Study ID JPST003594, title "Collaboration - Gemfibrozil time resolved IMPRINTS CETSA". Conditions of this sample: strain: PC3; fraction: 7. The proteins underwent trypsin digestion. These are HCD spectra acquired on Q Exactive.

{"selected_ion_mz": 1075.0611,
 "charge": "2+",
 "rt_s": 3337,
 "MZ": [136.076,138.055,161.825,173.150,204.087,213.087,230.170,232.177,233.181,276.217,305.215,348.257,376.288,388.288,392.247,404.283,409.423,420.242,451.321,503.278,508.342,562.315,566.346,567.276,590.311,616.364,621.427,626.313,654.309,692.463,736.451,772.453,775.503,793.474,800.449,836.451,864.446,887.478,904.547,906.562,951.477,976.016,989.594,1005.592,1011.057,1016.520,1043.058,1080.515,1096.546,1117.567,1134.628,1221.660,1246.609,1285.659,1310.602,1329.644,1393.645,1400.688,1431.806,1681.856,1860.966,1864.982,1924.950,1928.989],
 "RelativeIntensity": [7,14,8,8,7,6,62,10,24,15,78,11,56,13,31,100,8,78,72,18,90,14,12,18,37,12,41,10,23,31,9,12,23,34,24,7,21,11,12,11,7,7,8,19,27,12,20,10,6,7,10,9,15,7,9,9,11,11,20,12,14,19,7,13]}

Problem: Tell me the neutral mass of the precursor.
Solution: Neutral mass = 2 × (m/z − 1.00728) = 2148.108 Da.

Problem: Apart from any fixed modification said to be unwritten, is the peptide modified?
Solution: Modified: yes (a TMTpro tag on the N-terminus, oxidation on M2, oxidation on M10 and a TMTpro tag on K14).

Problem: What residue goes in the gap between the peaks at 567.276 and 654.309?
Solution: Gap: 87.033 | Match: serine (S) | Residue mass: 87.032

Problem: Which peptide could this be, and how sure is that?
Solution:
  (tmtpro)-DM(ox)SPLSETEM(ox)ALGK(tmtpro) [0.90]

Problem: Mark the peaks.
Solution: 305.215 = cleaved tag, 392.247 = a_1, 420.242 = b_1, 451.321 = y_1, 503.278 = b_2-CH4SO, 508.342 = y_2, 567.276 = b_2, 590.311 = b_3-CH4SO, 621.427 = y_3, 626.313 = a_3, 654.309 = b_3, 692.463 = y_4, 775.503 = y_5-CH4SO, 800.449 = b_5-CH4SO, 836.451 = a_5, 864.446 = b_5, 887.478 = b_6-CH4SO, 904.547 = y_6-CH4SO, 951.477 = b_6, 1005.592 = y_7-CH4SO, 1016.520 = b_7-CH4SO, 1043.058 = parent-CH4SO++, 1080.515 = b_7, 1117.567 = b_8-CH4SO, 1134.628 = y_8-CH4SO, 1221.660 = y_9-CH4SO, 1246.609 = b_9-CH4SO, 1285.659 = y_9, 1310.602 = b_9, 1393.645 = b_10-CH4SO, 1431.806 = y_11-CH4SO
Probably co-isolated: (tmtpro)-VPDSTYEM(ox)IGGLDK(tmtpro) [z=2] - 566.346 = y_2, 616.364 = b_3, 736.451 = y_4, 793.474 = y_5, 906.562 = y_6, 1096.546 = b_7